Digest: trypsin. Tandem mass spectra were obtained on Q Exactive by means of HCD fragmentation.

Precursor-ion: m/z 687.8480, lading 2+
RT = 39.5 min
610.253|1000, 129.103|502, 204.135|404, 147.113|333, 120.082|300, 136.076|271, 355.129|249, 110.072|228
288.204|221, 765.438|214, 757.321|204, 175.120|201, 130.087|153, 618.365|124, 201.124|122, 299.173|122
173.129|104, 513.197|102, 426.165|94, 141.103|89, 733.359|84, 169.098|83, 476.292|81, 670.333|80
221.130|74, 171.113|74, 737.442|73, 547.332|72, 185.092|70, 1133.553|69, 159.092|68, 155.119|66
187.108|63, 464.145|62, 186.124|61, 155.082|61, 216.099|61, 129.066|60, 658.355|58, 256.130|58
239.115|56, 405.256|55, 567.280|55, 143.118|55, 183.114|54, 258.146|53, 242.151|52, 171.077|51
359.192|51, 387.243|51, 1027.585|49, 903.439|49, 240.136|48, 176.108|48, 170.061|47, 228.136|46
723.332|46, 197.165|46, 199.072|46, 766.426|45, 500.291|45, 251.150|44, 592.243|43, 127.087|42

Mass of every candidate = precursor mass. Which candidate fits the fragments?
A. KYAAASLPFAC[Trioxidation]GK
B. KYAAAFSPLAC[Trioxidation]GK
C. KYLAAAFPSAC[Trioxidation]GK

C. b and y ion matches: 4 for A, 5 for B and 12 for C.

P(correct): 90%
Peak labels:
* 120.082 = imm(F)
* 129.103 = y1-H2O
* 130.087 = y1-NH3
* 136.076 = imm(Y)
* 147.113 = y1
* 185.092 = PS internal
* 186.124 = y2-H2O
* 187.108 = y2-NH3
* 204.135 = y2
* 256.130 = PSA internal
* 355.129 = y3
* 387.243 = b3-H2O
* 405.256 = b3
* 426.165 = y4
* 464.145 = PSAC[Trioxidation]G internal
* 476.292 = b4
* 513.197 = y5
* 547.332 = b5
* 592.243 = y6-H2O
* 610.253 = y6
* 618.365 = b6
* 737.442 = a7
* 757.321 = y7
* 765.438 = b7